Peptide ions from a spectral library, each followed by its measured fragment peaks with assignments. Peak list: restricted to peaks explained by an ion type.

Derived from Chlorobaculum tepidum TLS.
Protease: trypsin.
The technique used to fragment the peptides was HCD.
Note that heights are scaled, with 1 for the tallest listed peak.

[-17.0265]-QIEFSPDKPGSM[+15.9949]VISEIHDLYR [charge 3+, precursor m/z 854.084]
185.092,0.08(int SP) 197.129,0.41(a2) 213.087,0.14(int PD) 225.123,0.25(b2) 235.108,0.12(int FS) 300.118,0.10(int SPD)
341.182,0.38(int PDK) 346.141,0.11(int EFS-H2O) 352.180,0.12(y5++) 354.166,0.55(b3) 364.149,0.10(int EFS) 428.213,0.09(int SPDK)
451.267,0.41(y3) 516.761,0.10(y8++) 566.293,0.27(y4) 588.266,0.20(b5) 703.353,0.41(y5) 784.908,0.17(y14-CH4SO++)
816.437,0.25(y6) 816.907,0.21(y14++) 817.415,0.27(y14++ isotope) 945.482,0.20(y7) 1032.511,1.00(y8) 1145.594,0.44(y9)
1244.671,0.12(y10) 1568.801,0.23(y14-CH4SO) 1569.808,0.28(y14-CH4SO isotope) 1632.818,0.16(y14)
Conf.: 99%

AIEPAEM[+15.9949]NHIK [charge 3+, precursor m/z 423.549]
185.128,1.00(b2) 260.197,0.43(y2) 478.236,0.57(y8++) 511.298,0.41(y4) 594.335,0.39(y5-CH4SO) 658.334,0.32(y5)
696.276,0.40(int PAEM[+15.9949]NH) 723.379,0.31(y6-CH4SO) 787.378,0.32(y6) 794.416,0.52(y7-CH4SO) 858.412,0.45(y7)
Conf.: 99%

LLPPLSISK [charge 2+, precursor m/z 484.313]
183.149,0.05(int LP-CO) 195.112,0.03(int PP) 199.180,0.64(a2) 211.144,0.06(int LP) 216.134,0.03(y2-H2O) 227.175,0.17(b2)
234.145,0.07(y2) 280.166,0.05(int PLS-H2O) 298.176,0.06(int PLS) 308.196,0.05(int LPP) 322.702,0.21(y6++) 371.229,1.00(y7++)
395.229,0.08(int PPLS) 434.261,0.11(y4) 498.292,0.03(int PLSIS) 508.313,0.10(int PPLSI) 547.345,0.08(y5) 595.344,0.07(int PPLSIS)
626.385,0.05(y6-H2O) 644.398,0.76(y6) 723.441,0.06(y7-H2O) 741.450,0.89(y7)
Conf.: 99%

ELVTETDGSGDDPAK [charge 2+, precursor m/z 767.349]
201.123,0.09(y2-NH3) 203.102,0.08(int TE-CO) 213.087,0.11(int DP) 215.139,1.00(a2) 218.150,0.08(y2) 225.123,0.06(b2-H2O)
231.097,0.15(int TE) 243.134,0.66(b2) 315.203,0.87(y3) 324.191,0.09(b3-H2O) 425.239,0.10(b4-H2O) 430.229,0.20(y4)
746.332,0.41(y8) 861.356,0.19(y9) 962.405,0.40(y10) 1091.448,0.21(y11) 1192.492,0.40(y12)
Conf.: 99%